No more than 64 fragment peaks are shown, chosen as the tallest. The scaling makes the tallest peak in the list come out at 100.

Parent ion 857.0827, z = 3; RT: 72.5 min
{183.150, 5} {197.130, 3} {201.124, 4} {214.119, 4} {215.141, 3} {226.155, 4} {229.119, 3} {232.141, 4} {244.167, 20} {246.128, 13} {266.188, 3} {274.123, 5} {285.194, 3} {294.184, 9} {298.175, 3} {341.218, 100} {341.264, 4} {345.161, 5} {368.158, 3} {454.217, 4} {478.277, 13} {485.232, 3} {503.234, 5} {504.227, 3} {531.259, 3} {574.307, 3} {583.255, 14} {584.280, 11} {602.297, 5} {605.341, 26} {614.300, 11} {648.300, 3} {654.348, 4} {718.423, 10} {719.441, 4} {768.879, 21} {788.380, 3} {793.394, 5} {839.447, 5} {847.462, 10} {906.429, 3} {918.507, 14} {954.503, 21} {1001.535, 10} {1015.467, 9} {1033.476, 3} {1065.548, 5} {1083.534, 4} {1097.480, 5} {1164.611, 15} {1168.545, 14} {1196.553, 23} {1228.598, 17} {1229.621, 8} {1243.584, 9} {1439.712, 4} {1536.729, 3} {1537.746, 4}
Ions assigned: {"244.167": "y_2", "341.218": "y_3", "954.503": "y_9", "1083.534": "y_10", "1243.584": "y_11", "1439.712": "y_13", "1536.729": "y_14", "768.879": "y_14^2", "274.123": "b_2", "345.161": "b_3", "503.234": "b_5", "602.297": "b_6", "788.380": "b_7", "1033.476": "b_10", "226.155": "y_2-H2O", "839.447": "y_8-H2O", "1065.548": "y_10-H2O", "584.280": "b_6-H2O", "1015.467": "b_10-H2O", "246.128": "a_2", "197.130": "internal-PV", "201.124": "internal-IS", "294.184": "internal-PPV", "298.175": "internal-PIS", "583.255": "internal-PPVC[Carbamidomethyl]E", "614.300": "internal-PISC[Carbamidomethyl]GV"}
Peptide: C[Carbamidomethyl]LATGVWSGTPPVC[Carbamidomethyl]EPISC[Carbamidomethyl]GVPPK [99%]
PTMs: carbamidomethylation on C1, carbamidomethylation on C14 and carbamidomethylation on C19
Formula: C112H177N29O34S3
Theoretical neutral mass: 2568.2175 Da
Mass error: +3.4 ppm
Matched intensity: 56%
Bond coverage: 12 of 23
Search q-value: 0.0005
From protein: Sushi, von Willebrand factor type A, EGF and pentraxin domain-containing protein 1 (DPMN_082738, A0A9D3Y9T2)
Residues: 3125-3148
Residues whose order the peaks leave open: C1-L2, T4-G5, S8-T10, P12-V13, P16-V21, P23-K24

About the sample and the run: The sample was prepared from Dreissena polymorpha. Proteins were digested with trypsin. Instrument used: Q Exactive HF.